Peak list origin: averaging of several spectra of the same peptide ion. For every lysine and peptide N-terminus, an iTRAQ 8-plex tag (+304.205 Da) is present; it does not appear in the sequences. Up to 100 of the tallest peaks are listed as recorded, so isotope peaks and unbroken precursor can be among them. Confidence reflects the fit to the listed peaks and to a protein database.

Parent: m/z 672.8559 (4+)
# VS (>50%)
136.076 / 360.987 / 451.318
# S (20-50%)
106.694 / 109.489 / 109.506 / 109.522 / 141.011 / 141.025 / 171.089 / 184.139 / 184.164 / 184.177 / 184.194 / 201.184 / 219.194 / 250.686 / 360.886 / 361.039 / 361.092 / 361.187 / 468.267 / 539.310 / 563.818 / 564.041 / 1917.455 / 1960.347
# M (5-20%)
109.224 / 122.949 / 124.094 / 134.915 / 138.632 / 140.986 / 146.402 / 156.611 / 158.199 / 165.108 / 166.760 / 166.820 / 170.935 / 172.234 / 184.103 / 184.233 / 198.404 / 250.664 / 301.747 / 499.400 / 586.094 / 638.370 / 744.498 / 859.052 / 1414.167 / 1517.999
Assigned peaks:
- 136.076: Imm-Y
- 451.318: y1
- 468.267: b1
- 539.310: b2
- 638.370: b3
Best match: YAVFGYVTDNEDFLADLK [tentative]

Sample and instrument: The specimen is from Arabidopsis thaliana. The experiment used HCD for fragmentation.